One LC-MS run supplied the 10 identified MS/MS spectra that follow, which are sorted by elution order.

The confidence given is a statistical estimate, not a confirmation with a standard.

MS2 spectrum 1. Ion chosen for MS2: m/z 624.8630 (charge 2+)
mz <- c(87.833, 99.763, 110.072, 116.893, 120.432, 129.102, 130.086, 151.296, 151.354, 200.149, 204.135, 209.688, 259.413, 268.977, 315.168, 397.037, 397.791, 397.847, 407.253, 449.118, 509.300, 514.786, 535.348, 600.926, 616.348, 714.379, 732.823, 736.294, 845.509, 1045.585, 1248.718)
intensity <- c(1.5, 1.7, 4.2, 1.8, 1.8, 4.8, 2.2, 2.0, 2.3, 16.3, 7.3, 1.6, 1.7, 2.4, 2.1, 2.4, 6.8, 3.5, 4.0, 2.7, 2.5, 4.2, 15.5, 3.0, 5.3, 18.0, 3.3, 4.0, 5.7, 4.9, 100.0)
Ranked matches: {"RIHKPVNAEGK": "probable, 90%"}
Calculated monoisotopic mass: 1247.7099 Da
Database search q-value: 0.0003
Order not fixed by the main ion series: R1-H3, P5-N7, A8-E9, G10-K11
Interpreted peaks:
- 110.072: H immonium
- 129.102: y(1)-18
- 130.086: y(1)-17
- 204.135: y(2)
- 315.168: y(3)-18
- 407.253: b(3)
- 514.786: b(9)-17^2
- 535.348: b(4)
- 616.348: precursor-17^2
- 714.379: y(7)
- 845.509: b(7)
- 1045.585: b(9)
- 1248.718: precursor

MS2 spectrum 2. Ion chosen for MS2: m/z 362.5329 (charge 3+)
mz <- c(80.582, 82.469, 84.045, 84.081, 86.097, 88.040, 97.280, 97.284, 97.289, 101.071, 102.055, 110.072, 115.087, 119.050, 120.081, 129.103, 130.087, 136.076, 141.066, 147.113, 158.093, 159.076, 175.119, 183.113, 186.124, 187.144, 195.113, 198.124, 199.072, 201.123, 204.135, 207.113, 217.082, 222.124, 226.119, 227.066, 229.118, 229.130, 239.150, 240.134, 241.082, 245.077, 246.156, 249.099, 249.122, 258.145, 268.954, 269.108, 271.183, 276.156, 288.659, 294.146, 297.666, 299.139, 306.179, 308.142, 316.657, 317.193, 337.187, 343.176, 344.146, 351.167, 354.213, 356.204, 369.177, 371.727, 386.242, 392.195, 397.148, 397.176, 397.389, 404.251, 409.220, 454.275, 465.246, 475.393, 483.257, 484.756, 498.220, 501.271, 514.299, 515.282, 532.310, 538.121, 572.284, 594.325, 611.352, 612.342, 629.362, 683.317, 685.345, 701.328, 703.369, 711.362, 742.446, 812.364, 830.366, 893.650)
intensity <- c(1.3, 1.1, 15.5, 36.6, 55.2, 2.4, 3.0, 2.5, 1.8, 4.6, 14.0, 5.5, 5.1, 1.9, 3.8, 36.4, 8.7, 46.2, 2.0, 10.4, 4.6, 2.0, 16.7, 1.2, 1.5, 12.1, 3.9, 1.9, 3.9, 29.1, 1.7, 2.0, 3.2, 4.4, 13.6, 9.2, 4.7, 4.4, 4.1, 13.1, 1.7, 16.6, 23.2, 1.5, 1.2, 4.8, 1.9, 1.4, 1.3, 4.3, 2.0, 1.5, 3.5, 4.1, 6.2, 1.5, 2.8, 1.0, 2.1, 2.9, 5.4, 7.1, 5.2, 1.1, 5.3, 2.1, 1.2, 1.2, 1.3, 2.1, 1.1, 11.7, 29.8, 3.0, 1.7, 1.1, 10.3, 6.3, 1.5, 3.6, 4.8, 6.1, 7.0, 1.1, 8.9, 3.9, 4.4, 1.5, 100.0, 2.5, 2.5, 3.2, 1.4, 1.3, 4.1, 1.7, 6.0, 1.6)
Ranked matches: {"VEDLPQKEK": "confident, 99%"}
Calculated monoisotopic mass: 1084.5764 Da
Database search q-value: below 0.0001
Order not fixed by the main ion series: V1-E2
Interpreted peaks:
- 84.045: E-18 immonium
- 84.081: K-17 immonium
- 86.097: L/I immonium
- 88.040: D immonium
- 101.071: Q immonium
- 102.055: E immonium
- 129.103: y(1)-18
- 130.087: y(1)-17
- 147.113: y(1)
- 201.123: a(2)
- 229.118: b(2)
- 258.145: y(2)-18
- 276.156: y(2)
- 306.179: y(5)-18^2
- 344.146: b(3)
- 354.213: internal-PQK
- 371.727: y(6)^2
- 386.242: y(3)-18
- 404.251: y(3)
- 483.257: internal-PQKE
- 484.756: y(8)-18^2
- 514.299: y(4)-18
- 515.282: y(4)-17
- 532.310: y(4)
- 611.352: y(5)-18
- 612.342: y(5)-17
- 629.362: y(5)
- 742.446: y(6)
Probably co-isolated: QKEEYYAR (3+, m/z 362.85): y(1) 175.119, y(2) 246.156, y(3) 409.220, y(4) 572.284, y(5) 701.328, y(6) 830.366

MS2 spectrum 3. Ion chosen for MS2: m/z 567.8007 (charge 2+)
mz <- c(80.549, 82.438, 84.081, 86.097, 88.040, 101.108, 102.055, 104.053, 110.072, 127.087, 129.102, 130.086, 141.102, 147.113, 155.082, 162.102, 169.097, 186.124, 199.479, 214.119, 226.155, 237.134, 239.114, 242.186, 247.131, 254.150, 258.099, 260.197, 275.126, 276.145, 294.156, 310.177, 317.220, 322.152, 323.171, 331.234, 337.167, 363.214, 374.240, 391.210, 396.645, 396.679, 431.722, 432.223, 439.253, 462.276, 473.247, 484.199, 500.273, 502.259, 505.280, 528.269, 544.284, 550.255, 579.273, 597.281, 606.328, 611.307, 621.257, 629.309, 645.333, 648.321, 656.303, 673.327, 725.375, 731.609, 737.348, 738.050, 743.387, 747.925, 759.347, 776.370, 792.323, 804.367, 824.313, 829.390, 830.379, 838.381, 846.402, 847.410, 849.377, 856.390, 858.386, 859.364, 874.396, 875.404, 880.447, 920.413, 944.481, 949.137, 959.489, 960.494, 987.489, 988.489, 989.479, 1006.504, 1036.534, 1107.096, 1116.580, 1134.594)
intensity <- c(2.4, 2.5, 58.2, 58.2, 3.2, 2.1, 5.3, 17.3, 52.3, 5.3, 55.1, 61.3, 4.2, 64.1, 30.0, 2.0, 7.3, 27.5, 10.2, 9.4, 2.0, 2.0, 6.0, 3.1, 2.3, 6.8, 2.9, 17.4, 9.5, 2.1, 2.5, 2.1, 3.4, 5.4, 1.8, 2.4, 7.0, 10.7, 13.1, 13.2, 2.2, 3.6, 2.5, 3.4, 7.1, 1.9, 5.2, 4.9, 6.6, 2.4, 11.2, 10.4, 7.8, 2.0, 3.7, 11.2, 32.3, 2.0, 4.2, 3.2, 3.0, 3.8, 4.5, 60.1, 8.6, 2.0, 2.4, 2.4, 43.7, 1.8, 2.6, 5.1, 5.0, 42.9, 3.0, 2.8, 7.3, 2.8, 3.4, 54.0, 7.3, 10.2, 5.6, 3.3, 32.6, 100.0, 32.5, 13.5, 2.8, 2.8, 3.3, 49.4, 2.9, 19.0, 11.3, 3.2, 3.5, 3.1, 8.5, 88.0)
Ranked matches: {"RTSQAEMALK": "confident, 99%"}
Calculated monoisotopic mass: 1133.5863 Da
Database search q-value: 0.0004
Order not fixed by the main ion series: R1-Q4
Interpreted peaks:
- 84.081: K-17 immonium
- 86.097: L/I immonium
- 101.108: K immonium
- 102.055: E immonium
- 104.053: M immonium
- 129.102: y(1)-18
- 130.086: y(1)-17
- 147.113: y(1)
- 242.186: y(2)-18
- 260.197: y(2)
- 323.171: y(6)-17^2
- 331.234: y(3)
- 337.167: b(6)^2
- 462.276: y(4)
- 473.247: b(4)
- 544.284: b(5)
- 645.333: y(6)-17
- 656.303: b(6)-17
- 673.327: b(6)
- 776.370: a(7)
- 804.367: b(7)
- 847.410: a(8)
- 858.386: b(8)-17
- 875.404: b(8)
- 960.494: a(9)
- 988.489: b(9)
- 1134.594: precursor

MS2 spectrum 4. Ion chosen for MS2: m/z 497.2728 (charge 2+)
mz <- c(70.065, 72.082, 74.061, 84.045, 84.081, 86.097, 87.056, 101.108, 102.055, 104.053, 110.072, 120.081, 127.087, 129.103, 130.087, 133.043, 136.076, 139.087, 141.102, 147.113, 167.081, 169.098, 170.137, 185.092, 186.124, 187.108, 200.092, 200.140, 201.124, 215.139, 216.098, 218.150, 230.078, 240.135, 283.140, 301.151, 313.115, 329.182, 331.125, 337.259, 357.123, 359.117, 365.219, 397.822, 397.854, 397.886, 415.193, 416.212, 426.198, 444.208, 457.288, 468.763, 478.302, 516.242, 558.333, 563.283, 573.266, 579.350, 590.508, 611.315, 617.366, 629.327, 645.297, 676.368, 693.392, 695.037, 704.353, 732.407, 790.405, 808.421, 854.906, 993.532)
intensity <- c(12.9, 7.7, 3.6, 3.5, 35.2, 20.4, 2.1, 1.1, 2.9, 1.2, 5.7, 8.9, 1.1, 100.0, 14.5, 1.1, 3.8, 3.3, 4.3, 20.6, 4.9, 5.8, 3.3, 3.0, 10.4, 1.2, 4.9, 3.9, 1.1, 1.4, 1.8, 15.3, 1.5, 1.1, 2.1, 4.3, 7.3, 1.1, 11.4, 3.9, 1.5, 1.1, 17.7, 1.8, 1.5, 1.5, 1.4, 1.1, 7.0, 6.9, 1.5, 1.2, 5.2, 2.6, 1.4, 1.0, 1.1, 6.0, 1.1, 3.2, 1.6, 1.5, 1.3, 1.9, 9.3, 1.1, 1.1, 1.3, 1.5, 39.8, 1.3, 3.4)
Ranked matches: {"GKDNTLFAK": "confident, 99%"}
Calculated monoisotopic mass: 992.5291 Da
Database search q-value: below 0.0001
Order not fixed by the main ion series: none
Interpreted peaks:
- 74.061: T immonium
- 84.081: K-17 immonium
- 86.097: L/I immonium
- 87.056: N immonium
- 101.108: K immonium
- 120.081: F immonium
- 129.103: y(1)-18
- 130.087: y(1)-17
- 147.113: y(1)
- 169.098: b(2)-17
- 186.124: b(2)
- 200.140: y(2)-18
- 201.124: y(2)-17
- 215.139: internal-TL
- 216.098: internal-NT
- 218.150: y(2)
- 230.078: internal-DN
- 283.140: b(3)-18
- 301.151: b(3)
- 313.115: internal-DNT-18
- 329.182: internal-NTL
- 331.125: internal-DNT
- 365.219: y(3)
- 415.193: b(4)
- 444.208: internal-DNTL
- 468.763: y(8)^2
- 478.302: y(4)
- 516.242: b(5)
- 579.350: y(5)
- 611.315: b(6)-18
- 629.327: b(6)
- 676.368: y(6)-17
- 693.392: y(6)
- 790.405: y(7)-18
- 808.421: y(7)
- 993.532: precursor

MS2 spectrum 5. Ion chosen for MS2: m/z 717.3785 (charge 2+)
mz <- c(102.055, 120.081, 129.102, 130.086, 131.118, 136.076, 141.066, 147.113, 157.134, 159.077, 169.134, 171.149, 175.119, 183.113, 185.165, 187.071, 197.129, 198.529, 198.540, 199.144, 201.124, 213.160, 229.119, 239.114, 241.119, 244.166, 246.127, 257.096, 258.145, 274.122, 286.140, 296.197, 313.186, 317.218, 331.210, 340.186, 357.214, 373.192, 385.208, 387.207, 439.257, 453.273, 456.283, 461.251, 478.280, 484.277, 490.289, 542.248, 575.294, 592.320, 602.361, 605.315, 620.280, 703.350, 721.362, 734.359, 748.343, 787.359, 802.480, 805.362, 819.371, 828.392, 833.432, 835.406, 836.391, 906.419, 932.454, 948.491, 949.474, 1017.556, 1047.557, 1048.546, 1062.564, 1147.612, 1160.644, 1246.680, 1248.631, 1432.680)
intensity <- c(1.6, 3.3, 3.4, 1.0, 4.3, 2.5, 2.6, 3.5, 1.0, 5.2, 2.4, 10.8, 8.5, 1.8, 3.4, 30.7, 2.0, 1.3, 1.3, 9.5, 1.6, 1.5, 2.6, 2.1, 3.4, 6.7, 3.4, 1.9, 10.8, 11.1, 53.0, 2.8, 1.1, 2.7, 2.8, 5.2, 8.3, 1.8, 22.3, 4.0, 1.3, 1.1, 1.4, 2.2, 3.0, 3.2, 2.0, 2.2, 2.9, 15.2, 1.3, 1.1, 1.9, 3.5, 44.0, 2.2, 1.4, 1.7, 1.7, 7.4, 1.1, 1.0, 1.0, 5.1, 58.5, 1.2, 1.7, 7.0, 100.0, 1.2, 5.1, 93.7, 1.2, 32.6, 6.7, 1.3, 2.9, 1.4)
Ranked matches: {"IC(+57.02)LVLTEDTIEK": "probable, 90%"}
Calculated monoisotopic mass: 1432.7483 Da
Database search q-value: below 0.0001
Order not fixed by the main ion series: I1-C2, T9-E11
Interpreted peaks:
- 102.055: E immonium
- 129.102: y(1)-18
- 130.086: y(1)-17
- 147.113: y(1)
- 246.127: a(2)
- 258.145: y(2)-18
- 274.122: b(2)
- 387.207: b(3)
- 490.289: y(4)
- 605.315: y(5)
- 734.359: y(6)
- 835.406: y(7)
- 948.491: y(8)
- 1047.557: y(9)
- 1160.644: y(10)
Probably co-isolated: GEVVVIDENFGVR (2+, m/z 716.88): y(1) 175.119, b(2) 187.071, b(3) 286.140, y(3) 331.210, b(4) 385.208, y(4) 478.280, b(5) 484.277, y(5) 592.320, y(6) 721.362, y(7) 836.391, y(8) 949.474, y(9) 1048.546, y(10) 1147.612, y(11) 1246.680

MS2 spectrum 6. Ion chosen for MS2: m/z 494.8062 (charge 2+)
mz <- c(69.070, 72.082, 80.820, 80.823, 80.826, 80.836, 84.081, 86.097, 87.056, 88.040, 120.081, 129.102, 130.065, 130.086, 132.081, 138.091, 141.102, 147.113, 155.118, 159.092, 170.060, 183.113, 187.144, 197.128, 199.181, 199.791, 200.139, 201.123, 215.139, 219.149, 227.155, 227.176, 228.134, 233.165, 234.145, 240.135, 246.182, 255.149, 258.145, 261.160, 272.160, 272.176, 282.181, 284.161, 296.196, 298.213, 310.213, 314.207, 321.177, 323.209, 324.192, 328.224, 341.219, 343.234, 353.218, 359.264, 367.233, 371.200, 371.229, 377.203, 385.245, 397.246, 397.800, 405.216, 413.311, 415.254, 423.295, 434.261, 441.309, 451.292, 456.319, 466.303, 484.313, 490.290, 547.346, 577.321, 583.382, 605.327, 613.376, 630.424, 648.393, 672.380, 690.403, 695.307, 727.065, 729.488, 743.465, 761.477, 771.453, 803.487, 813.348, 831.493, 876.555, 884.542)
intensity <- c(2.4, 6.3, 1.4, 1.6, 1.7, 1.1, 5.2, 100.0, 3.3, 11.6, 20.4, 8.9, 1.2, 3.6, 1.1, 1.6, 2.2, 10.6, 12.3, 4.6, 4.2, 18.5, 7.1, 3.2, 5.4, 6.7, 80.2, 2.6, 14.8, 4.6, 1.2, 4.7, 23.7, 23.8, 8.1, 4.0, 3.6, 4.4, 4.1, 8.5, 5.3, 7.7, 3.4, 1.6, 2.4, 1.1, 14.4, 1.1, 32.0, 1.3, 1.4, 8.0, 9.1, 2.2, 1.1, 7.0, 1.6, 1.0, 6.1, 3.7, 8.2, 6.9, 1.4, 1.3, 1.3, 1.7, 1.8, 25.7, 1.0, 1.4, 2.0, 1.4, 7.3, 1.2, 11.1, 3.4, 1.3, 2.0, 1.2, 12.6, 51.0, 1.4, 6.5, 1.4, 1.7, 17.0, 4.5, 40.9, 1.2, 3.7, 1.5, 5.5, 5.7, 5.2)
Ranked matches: {"NLITILSSK": "confident, 99%"}
Calculated monoisotopic mass: 987.5964 Da
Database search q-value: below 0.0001
Order not fixed by the main ion series: N1-L2
Interpreted peaks:
- 84.081: K-17 immonium
- 86.097: L/I immonium
- 87.056: a(1)
- 129.102: y(1)-18
- 130.086: y(1)-17
- 147.113: y(1)
- 183.113: internal-LS-18
- 187.144: internal-IT-28
- 197.128: internal-IT-18
- 199.181: internal-LI-28
- 200.139: a(2)
- 201.123: internal-LS
- 215.139: internal-IT
- 227.176: internal-LI
- 228.134: b(2)
- 234.145: y(2)
- 296.196: internal-ILS-18
- 310.213: internal-LIT-18
- 314.207: internal-ILS
- 321.177: y(3)
- 323.209: b(3)-18
- 324.192: b(3)-17
- 328.224: internal-LIT
- 341.219: b(3)
- 415.254: internal-TILS
- 434.261: y(4)
- 441.309: internal-LITI
- 547.346: y(5)
- 648.393: y(6)
- 743.465: y(7)-18
- 761.477: y(7)
Probably co-isolated: WILSITEK (2+, m/z 495.29): y(3) 377.203, y(4) 490.290, y(5) 577.321, b(5) 613.376, y(6) 690.403, y(7) 803.487

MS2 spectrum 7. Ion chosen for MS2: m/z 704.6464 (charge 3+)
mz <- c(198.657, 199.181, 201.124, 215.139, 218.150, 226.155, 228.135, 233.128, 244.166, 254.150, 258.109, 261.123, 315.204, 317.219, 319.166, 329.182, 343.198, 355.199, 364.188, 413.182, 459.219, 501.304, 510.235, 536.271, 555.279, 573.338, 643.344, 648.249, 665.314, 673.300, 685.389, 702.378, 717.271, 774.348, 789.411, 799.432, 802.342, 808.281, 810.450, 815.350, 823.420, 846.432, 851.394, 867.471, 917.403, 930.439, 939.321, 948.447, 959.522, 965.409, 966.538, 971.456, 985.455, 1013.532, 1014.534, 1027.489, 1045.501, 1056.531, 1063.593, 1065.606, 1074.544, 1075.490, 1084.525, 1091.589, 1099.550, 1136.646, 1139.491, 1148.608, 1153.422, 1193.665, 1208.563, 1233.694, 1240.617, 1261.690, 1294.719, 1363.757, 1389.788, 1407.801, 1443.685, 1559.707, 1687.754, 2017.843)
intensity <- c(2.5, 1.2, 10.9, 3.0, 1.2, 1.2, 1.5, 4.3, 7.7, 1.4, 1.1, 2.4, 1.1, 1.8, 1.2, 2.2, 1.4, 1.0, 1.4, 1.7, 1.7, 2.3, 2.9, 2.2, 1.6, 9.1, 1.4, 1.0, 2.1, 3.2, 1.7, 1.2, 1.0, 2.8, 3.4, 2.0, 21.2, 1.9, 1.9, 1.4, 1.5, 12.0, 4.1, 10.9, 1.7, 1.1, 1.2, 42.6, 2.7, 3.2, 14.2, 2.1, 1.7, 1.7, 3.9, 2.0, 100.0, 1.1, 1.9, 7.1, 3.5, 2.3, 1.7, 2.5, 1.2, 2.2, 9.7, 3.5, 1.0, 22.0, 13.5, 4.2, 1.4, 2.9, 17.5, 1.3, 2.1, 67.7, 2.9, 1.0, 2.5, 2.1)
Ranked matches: {"IC(+57.02)MDQC(+57.02)MVDLGSEPTVTR": "probable, 90%"}
Calculated monoisotopic mass: 2110.9156 Da
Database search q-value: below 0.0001
Order not fixed by the main ion series: I1-Q5, P14-R18
Interpreted peaks:
- 573.338: y(5)
- 648.249: b(5)
- 702.378: y(6)
- 789.411: y(7)
- 808.281: b(6)
- 846.432: y(8)
- 939.321: b(7)
- 959.522: y(9)
- 1056.531: y(10)-18
- 1074.544: y(10)
- 1153.422: b(9)

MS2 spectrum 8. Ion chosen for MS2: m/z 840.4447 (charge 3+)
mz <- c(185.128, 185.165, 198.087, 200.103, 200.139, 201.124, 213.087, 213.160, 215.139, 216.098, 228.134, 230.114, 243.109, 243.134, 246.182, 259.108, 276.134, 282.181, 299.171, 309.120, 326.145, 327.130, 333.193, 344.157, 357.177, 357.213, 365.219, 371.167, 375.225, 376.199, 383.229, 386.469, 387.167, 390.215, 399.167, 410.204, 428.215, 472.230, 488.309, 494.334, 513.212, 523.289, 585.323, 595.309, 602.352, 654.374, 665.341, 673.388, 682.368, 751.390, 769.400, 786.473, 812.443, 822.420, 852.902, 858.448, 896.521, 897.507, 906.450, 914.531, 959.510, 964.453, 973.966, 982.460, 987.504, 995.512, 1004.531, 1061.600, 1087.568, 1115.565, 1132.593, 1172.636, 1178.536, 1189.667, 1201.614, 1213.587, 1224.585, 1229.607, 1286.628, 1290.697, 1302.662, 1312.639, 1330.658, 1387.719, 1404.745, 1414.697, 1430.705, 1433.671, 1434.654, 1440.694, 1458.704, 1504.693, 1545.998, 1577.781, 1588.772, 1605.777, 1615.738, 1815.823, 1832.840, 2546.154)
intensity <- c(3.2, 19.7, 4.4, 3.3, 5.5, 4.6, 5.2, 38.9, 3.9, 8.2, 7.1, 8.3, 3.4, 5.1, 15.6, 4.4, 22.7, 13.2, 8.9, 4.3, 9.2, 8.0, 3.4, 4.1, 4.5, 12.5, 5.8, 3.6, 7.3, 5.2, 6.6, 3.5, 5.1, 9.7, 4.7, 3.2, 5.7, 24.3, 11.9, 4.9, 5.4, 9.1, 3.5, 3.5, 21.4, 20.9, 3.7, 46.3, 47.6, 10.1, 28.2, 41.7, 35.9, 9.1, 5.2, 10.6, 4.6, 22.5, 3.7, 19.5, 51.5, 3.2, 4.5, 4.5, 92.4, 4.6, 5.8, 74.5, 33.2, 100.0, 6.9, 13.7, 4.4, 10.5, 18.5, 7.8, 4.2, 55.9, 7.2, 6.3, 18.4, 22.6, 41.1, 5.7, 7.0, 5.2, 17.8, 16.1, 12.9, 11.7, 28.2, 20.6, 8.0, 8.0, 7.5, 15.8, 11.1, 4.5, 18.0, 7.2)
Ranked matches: {"(-17.03)-QFGRPISAFQNTQFQLANLEVK": "confident, 99%"}
Calculated monoisotopic mass: 2518.2969 Da
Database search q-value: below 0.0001
Order not fixed by the main ion series: Q1-F2, G3-R4, P5-I6, A8-F9, V21-K22
Interpreted peaks:
- 185.128: internal-LA
- 198.087: internal-NT-18
- 200.139: internal-NL-28
- 201.124: internal-IS
- 215.139: internal-LE-28
- 216.098: internal-NT
- 228.134: internal-NL
- 230.114: internal-TQ
- 243.109: internal-QN
- 243.134: internal-LE
- 246.182: y(2)
- 259.108: b(2)
- 276.134: internal-FQ
- 299.171: internal-LAN
- 326.145: internal-QNT-18
- 344.157: internal-QNT
- 357.177: internal-NLE
- 357.213: y(3)-18
- 375.225: y(3)
- 376.199: b(7)-18^2
- 428.215: internal-ANLE
- 472.230: b(4)
- 488.309: y(4)
- 585.323: y(5)-17
- 602.352: y(5)
- 654.374: a(6)
- 665.341: b(6)-17
- 673.388: y(6)
- 682.368: b(6)
- 751.390: b(7)-18
- 769.400: b(7)
- 786.473: y(7)
- 822.420: b(8)-18
- 896.521: y(8)-18
- 897.507: y(8)-17
- 914.531: y(8)
- 959.510: a(9)
- 987.504: b(9)
- 1061.600: y(9)
- 1087.568: a(10)
- 1115.565: b(10)
- 1172.636: y(10)-17
- 1189.667: y(10)
- 1201.614: a(11)
- 1229.607: b(11)
- 1290.697: y(11)
- 1302.662: a(12)
- 1312.639: b(12)-18
- 1330.658: b(12)
- 1387.719: y(12)-17
- 1404.745: y(12)
- 1440.694: b(13)-18
- 1458.704: b(13)
- 1577.781: a(14)
- 1605.777: b(14)

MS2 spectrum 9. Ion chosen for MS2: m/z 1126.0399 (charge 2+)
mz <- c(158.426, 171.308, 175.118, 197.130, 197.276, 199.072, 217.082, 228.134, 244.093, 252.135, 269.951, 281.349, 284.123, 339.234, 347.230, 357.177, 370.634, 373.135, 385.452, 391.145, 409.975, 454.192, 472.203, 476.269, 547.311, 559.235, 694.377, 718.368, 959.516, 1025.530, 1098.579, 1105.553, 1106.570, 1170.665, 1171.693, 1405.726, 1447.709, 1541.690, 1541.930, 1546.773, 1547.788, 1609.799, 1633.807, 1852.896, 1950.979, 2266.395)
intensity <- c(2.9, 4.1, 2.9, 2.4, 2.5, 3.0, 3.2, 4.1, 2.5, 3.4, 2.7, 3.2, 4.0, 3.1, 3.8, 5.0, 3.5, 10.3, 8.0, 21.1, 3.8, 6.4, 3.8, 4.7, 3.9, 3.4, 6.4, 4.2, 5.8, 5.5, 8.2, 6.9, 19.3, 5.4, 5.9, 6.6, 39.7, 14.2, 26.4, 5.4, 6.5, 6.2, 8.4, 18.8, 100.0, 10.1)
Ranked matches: {"SSDTVQSVFSDIYQFAETVK": "probable, 90%"}
Calculated monoisotopic mass: 2250.0692 Da
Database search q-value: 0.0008
Order not fixed by the main ion series: S1-T4, V5-Q6, F9-D11, I12-Q14, T18-K20
Interpreted peaks:
- 347.230: y(3)
- 373.135: b(4)-18
- 391.145: b(4)
- 472.203: b(5)-18
- 476.269: y(4)
- 547.311: y(5)
- 694.377: y(6)
- 1098.579: y(9)
- 1447.709: y(12)
- 1546.773: y(13)
- 1547.788: y(13) isotope
- 1633.807: y(14)

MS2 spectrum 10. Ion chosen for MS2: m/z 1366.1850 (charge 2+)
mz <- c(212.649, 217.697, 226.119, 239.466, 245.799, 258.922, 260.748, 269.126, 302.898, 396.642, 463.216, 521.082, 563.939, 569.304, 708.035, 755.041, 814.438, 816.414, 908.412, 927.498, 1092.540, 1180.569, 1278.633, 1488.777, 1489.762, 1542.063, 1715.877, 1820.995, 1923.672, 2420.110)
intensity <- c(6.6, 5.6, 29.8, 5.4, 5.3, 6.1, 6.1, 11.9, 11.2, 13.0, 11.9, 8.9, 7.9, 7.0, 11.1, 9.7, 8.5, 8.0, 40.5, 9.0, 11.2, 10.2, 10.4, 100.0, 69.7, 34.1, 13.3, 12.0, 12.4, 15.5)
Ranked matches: {"NGEEPQFTLNIPLVSAIMQSVSNDK": "probable, 90%"}
Calculated monoisotopic mass: 2730.3534 Da
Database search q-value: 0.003
Order not fixed by the main ion series: N1-L9, N10-I11, P12-L13, V14-S15, A16-I17, M18-V21, S22-K25
Interpreted peaks:
- 463.216: y(4)
- 908.412: y(8)
- 1092.540: y(10)
- 1278.633: y(12)
- 1488.777: y(14)
- 1715.877: y(16)

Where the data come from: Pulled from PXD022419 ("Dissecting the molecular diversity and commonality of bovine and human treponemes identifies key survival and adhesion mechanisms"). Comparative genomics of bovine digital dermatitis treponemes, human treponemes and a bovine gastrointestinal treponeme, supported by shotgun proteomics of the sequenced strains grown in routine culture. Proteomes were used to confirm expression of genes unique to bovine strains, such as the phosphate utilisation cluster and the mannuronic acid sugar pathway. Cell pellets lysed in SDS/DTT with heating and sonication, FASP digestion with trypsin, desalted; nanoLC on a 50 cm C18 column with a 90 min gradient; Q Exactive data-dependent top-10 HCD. Conditions of this sample: organism: Treponema phagedenis; material: cell pellet. Digestion enzyme: trypsin. The instrument used was Q Exactive.